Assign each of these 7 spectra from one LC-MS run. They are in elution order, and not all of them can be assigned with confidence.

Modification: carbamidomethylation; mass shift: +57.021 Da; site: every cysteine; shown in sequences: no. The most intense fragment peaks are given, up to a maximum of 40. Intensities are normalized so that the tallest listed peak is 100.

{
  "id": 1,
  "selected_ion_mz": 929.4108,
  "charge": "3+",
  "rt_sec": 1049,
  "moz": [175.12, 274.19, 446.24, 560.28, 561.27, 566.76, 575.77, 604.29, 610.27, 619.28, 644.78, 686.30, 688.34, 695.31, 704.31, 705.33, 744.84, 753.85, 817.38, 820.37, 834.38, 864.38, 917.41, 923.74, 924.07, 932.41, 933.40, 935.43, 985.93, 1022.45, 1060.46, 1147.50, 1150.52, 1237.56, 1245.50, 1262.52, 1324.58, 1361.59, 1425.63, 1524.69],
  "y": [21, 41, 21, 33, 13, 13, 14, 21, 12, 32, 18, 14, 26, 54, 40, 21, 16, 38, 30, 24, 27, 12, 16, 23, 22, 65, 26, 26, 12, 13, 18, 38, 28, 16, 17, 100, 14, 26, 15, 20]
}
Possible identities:
1. KSTSAETETSQSSTVDSQDEQNGDVR - 99%
Modified residues: none
Calculated monoisotopic mass: 2785.2122 Da
Error: -0.6 ppm
Explained peaks:
- y1, 175.12
- y2, 274.19
- y4, 446.24
- y5, 560.28
- b11-H2O^2+, 566.76
- b11^2+, 575.77
- b6, 604.29
- b12-H2O^2+, 610.27
- b12^2+, 619.28
- y6, 688.34
- b14-H2O^2+, 704.31
- b7, 705.33
- b15-H2O^2+, 753.85
- y7, 817.38
- b16^2+, 820.37
- b8, 834.38
- b9-H2O, 917.41
- parent-NH3^3+, 923.74
- y8, 932.41
- b9, 935.43
- b10, 1022.45
- y9, 1060.46
- y10, 1147.50
- b11, 1150.52
- b12, 1237.56
- y11-NH3, 1245.50
- y11, 1262.52
- b13, 1324.58
- y12, 1361.59
- b14, 1425.63
- b15, 1524.69

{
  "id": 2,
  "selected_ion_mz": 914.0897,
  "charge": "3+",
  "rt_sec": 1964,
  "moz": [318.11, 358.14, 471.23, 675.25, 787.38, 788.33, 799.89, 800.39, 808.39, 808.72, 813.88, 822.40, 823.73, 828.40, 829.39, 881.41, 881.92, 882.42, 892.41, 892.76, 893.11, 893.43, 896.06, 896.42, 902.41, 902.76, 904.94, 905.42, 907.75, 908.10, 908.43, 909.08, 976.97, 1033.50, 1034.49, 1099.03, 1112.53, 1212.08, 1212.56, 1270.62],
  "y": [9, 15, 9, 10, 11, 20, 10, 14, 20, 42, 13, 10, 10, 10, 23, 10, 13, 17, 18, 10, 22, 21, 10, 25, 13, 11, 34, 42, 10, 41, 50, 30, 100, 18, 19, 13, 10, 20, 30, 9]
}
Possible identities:
1. MADPEMLPAGEPRSPAEEEAQQAASK - 60%
Explained peaks:
- b3, 318.11
- int PEM, 358.14
- int PEML, 471.23
- b6, 675.25
- b7, 788.33
- y15^2+, 799.89
- y15^2+ M+1, 800.39
- y23^3+, 808.39
- y23^3+ M+1, 808.72
- y19^2+, 976.97
- y20^2+, 1033.50
- y21^2+, 1099.03
- y23^2+, 1212.08

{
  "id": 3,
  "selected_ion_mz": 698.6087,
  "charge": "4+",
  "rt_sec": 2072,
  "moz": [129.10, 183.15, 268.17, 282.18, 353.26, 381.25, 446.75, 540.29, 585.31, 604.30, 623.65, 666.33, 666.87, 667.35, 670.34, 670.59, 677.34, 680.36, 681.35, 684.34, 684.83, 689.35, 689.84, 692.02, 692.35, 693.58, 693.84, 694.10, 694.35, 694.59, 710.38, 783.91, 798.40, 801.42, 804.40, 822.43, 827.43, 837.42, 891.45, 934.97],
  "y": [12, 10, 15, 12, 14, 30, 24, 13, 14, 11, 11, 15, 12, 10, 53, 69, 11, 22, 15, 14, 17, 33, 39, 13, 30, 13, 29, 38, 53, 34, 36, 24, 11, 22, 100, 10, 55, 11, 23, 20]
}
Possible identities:
1. IPAVPSEQTSQSFSEASHRVLPGGGPR - 90%
Modified residues: none
Calculated monoisotopic mass: 2790.4049 Da
Error: +0.3 ppm
Explained peaks:
- a2, 183.15
- int PAV, 268.17
- b3, 282.18
- a4, 353.26
- b4, 381.25
- y6, 540.29
- y18^3+, 623.65
- y26^4+, 670.34
- y26^4+ M+1, 670.59
- parent-H2O^4+, 694.10
- parent-NH3^4+, 694.35
- y14^2+, 710.38
- y15^2+, 783.91
- y23^3+, 804.40
- b8, 822.43
- y16^2+, 827.43
- y24^3+, 837.42
- y17^2+, 891.45
- y18^2+, 934.97

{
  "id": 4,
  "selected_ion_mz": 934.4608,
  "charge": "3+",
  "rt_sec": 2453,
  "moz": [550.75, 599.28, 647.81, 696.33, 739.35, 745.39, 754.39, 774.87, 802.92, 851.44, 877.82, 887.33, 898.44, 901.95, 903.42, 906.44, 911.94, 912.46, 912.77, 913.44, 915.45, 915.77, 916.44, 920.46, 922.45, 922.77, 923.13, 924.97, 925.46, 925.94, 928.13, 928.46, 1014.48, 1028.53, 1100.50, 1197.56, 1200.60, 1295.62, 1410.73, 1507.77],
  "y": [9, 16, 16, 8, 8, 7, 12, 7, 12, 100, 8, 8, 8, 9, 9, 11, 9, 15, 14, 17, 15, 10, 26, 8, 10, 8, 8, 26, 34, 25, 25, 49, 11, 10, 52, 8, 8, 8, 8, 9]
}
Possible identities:
1. PQGGEARCMIPPPPSPLLGAQVEEDR - 60%
Explained peaks:
- b10^2+, 550.75
- b11^2+, 599.28
- b12^2+, 647.81
- b7, 696.33
- y14-H2O^2+, 745.39
- y14^2+, 754.39
- y15^2+, 802.92
- y16^2+, 851.44
- y8, 903.42
- parent-H2O^3+, 928.46
- b10, 1100.50
- b11, 1197.56
- y13, 1410.73
- y14, 1507.77

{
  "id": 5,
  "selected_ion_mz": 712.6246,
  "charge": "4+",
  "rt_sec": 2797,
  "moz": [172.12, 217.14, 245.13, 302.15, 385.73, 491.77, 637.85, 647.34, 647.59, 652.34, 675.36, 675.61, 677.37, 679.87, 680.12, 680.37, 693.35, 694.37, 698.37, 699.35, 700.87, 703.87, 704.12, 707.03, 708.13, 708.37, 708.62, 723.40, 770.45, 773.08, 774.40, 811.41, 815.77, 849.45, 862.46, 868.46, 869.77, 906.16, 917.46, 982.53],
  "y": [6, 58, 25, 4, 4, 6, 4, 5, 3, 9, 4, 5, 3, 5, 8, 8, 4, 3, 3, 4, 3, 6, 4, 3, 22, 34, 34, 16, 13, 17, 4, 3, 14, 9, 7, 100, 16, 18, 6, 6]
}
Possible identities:
1. MLGTQWTLARCLLPSHPDPGLAGSLR - 90%
Modified residues: only the fixed ones
Calculated monoisotopic mass: 2846.4684 Da
Error: +0.3 ppm
Explained peaks:
- a2, 217.14
- b2, 245.13
- b3, 302.15
- y8^2+, 385.73
- y10^2+, 491.77
- y13^2+, 652.34
- y19^3+, 677.37
- y25^4+, 679.87
- y25^4+ M+1, 680.12
- y25^4+ M+2, 680.37
- b18^3+, 693.35
- parent-H2O^4+, 708.13
- parent-NH3^4+, 708.37
- parent-NH3^4+ M+1, 708.62
- y8, 770.45
- y21^3+, 773.08
- y22^3+, 815.77
- y23^3+, 849.45
- y24^3+, 868.46
- y25^3+, 906.16
- y10, 982.53

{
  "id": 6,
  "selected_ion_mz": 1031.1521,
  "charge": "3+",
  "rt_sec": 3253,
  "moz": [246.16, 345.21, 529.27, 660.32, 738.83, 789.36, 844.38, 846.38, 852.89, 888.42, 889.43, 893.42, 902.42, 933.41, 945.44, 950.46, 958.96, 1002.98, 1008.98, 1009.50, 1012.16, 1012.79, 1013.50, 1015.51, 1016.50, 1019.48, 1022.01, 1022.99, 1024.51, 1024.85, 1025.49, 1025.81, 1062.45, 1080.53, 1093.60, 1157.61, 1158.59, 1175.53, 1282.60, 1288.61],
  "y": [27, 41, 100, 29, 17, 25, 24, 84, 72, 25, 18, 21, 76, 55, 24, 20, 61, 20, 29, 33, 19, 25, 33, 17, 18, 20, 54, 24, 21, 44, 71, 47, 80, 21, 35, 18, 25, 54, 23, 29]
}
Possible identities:
1. QQMTRSQQMDELLDVLIESGEMPADAR - 90%
Modified residues: none
Calculated monoisotopic mass: 3090.4420 Da
Error: -2.4 ppm
Explained peaks:
- y2, 246.16
- y5, 529.27
- y6, 660.32
- b12^2+, 738.83
- y7, 789.36
- b14-NH3^2+, 844.38
- y8, 846.38
- b14^2+, 852.89
- b15-H2O^2+, 893.42
- b15^2+, 902.42
- y9, 933.41
- b16-NH3^2+, 950.46
- b16^2+, 958.96
- b17^2+, 1015.51
- parent-NH3^3+, 1025.49
- y10, 1062.45
- y11, 1175.53
- y12, 1288.61

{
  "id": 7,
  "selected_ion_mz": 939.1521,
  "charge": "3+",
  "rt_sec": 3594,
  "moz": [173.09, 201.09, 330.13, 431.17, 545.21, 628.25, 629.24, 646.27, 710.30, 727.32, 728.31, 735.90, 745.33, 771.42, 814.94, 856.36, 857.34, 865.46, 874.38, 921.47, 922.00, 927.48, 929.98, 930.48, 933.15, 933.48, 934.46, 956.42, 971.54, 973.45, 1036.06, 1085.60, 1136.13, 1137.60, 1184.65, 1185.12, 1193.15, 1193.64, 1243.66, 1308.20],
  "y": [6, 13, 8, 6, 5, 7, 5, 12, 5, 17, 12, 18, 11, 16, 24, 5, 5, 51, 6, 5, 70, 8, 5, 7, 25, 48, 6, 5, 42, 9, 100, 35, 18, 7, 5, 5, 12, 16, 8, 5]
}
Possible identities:
1. AEETNTVEVITSAPGAMLASWARIAAR - 90%
Modified residues: none
Calculated monoisotopic mass: 2814.4334 Da
Error: +0.4 ppm
Explained peaks:
- a2, 173.09
- b2, 201.09
- b3, 330.13
- b4, 431.17
- b6-H2O, 628.25
- b6-NH3, 629.24
- b6, 646.27
- b7-H2O, 727.32
- b7-NH3, 728.31
- y14^2+, 735.90
- b7, 745.33
- y15^2+, 771.42
- y16^2+, 814.94
- y17^2+, 865.46
- b8, 874.38
- y18^2+, 922.00
- parent-H2O^3+, 933.15
- parent-NH3^3+, 933.48
- b9-NH3, 956.42
- y19^2+, 971.54
- b9, 973.45
- y20^2+, 1036.06
- y21^2+, 1085.60
- y22^2+, 1136.13
- y24^2+, 1243.66
- y25^2+, 1308.20

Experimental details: Sample conditions: run type: standard. Fragmentation mode: HCD. No biological sample was used; the peptides were synthesised.